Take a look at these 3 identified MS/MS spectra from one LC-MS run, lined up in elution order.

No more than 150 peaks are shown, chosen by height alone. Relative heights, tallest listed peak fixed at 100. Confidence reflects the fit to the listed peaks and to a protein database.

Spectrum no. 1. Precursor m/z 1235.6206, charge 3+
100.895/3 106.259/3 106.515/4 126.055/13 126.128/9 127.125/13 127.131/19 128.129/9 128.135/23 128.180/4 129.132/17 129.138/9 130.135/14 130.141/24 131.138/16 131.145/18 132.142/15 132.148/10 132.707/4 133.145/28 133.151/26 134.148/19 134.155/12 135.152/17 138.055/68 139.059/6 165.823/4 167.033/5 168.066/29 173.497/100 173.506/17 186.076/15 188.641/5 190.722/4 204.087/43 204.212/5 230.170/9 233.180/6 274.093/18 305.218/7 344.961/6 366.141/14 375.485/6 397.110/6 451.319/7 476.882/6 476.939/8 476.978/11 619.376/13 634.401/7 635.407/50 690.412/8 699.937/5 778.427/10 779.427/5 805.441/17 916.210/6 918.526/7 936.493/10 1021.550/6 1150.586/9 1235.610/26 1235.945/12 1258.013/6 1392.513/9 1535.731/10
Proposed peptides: {"[TMTpro]-GGTVADLDEQDEEAVTTGGK[TMTpro]EDEDPSK[TMTpro]": "90%"}
Fragment assignments:
| m/z | ion |
|---|---|
| 451.319 | y1 |
| 635.407 | y3 |
| 778.427 | y8 2+ |
| 936.493 | y12 2+ |
| 1021.550 | y14 2+ |
| 1150.586 | y16 2+ |
| 619.376 | b4 |
| 690.412 | b5 |
| 805.441 | b6 |
| 918.526 | b7 |
| 1535.731 | b24 2+ |
| 305.218 | cleaved tag |
| 126.128 | reporter ion |
| 127.125 | reporter ion |
| 127.131 | reporter ion |
| 128.129 | reporter ion |
| 128.135 | reporter ion |
| 129.132 | reporter ion |
| 129.138 | reporter ion |
| 130.135 | reporter ion |
| 130.141 | reporter ion |
| 131.138 | reporter ion |
| 131.145 | reporter ion |
| 132.142 | reporter ion |
| 132.148 | reporter ion |
| 133.145 | reporter ion |
| 133.151 | reporter ion |
| 134.148 | reporter ion |
| 134.155 | reporter ion |
| 135.152 | reporter ion |

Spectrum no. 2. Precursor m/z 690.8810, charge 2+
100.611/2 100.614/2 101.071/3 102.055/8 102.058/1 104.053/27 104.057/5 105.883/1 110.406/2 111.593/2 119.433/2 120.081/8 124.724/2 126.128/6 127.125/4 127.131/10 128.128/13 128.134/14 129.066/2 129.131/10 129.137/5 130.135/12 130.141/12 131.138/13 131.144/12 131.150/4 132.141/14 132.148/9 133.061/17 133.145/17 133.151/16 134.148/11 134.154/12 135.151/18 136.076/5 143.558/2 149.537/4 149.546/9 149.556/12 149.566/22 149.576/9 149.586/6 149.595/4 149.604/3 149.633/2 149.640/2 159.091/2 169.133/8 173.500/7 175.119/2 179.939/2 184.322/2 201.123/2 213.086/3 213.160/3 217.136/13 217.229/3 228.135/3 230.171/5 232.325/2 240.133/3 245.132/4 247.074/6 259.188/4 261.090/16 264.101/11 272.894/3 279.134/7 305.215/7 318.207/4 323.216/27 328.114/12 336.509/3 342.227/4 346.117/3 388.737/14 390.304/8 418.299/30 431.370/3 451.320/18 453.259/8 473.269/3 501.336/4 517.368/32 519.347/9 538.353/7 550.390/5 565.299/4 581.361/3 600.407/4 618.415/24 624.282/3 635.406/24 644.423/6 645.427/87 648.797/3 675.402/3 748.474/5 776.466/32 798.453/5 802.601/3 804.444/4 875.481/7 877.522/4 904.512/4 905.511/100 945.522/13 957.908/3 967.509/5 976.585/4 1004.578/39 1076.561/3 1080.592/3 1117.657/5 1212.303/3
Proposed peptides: {"[TMTpro]-LVQMEVLMN": "99%"}
Fragment assignments:
| m/z | ion |
|---|---|
| 264.101 | y2 |
| 418.299 | b1 |
| 517.368 | b2 |
| 645.427 | b3 |
| 776.466 | b4 |
| 905.511 | b5 |
| 1004.578 | b6 |
| 1117.657 | b7 |
| 247.074 | y2-NH3 |
| 390.304 | a1 |
| 748.474 | a4 |
| 976.585 | a6 |
| 213.160 | int(VL) |
| 217.136 | int(LM-CO) |
| 228.135 | int(VQ) |
| 245.132 | int(LM) |
| 261.090 | int(ME) |
| 101.071 | imm. Q |
| 102.055 | imm. E |
| 104.053 | imm. M |
| 305.215 | cleaved tag |
| 126.128 | reporter ion |
| 127.125 | reporter ion |
| 127.131 | reporter ion |
| 128.128 | reporter ion |
| 128.134 | reporter ion |
| 129.131 | reporter ion |
| 129.137 | reporter ion |
| 130.135 | reporter ion |
| 130.141 | reporter ion |
| 131.138 | reporter ion |
| 131.144 | reporter ion |
| 131.150 | reporter ion |
| 132.141 | reporter ion |
| 132.148 | reporter ion |
| 133.145 | reporter ion |
| 133.151 | reporter ion |
| 134.148 | reporter ion |
| 134.154 | reporter ion |
| 135.151 | reporter ion |

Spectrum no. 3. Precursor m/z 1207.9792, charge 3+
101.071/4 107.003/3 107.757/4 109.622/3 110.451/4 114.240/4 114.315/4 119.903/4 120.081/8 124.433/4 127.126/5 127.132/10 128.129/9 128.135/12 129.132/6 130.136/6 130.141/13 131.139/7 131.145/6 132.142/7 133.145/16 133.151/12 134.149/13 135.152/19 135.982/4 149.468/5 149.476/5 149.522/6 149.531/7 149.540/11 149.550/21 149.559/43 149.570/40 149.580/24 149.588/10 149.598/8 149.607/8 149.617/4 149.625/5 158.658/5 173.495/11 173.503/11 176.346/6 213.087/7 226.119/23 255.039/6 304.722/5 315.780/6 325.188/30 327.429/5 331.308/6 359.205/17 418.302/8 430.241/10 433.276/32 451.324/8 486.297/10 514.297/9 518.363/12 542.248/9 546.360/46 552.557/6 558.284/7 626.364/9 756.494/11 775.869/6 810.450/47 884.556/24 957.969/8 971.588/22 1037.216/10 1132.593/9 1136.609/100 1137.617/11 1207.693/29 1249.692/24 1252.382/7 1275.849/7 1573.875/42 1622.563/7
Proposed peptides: {"[TMTpro]-QIPLQSPDLEFGSGFQPQVLPTQPSPVAPSR": "90%"}
Fragment assignments:
| m/z | ion |
|---|---|
| 359.205 | y3 |
| 430.241 | y4 |
| 626.364 | y6 |
| 810.450 | y8 |
| 1136.609 | y11 |
| 1249.692 | y12 |
| 1573.875 | y15 |
| 433.276 | b1 |
| 546.360 | b2 |
| 756.494 | b4 |
| 884.556 | b5 |
| 971.588 | b6 |
| 518.363 | a2 |
| 213.087 | int(PD) |
| 226.119 | int(QP) |
| 325.188 | int(PQV) |
| 101.071 | imm. Q |
| 120.081 | imm. F |
| 127.126 | reporter ion |
| 127.132 | reporter ion |
| 128.129 | reporter ion |
| 128.135 | reporter ion |
| 129.132 | reporter ion |
| 130.136 | reporter ion |
| 130.141 | reporter ion |
| 131.139 | reporter ion |
| 131.145 | reporter ion |
| 132.142 | reporter ion |
| 133.145 | reporter ion |
| 133.151 | reporter ion |
| 134.149 | reporter ion |
| 135.152 | reporter ion |
| 1137.617 | y11 isotope |

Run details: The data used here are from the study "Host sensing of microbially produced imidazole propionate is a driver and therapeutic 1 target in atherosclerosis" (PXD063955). The sample comes from Mus musculus. The protease used was trypsin. Mass spectrometer: Orbitrap Fusion. Fragmentation method: HCD.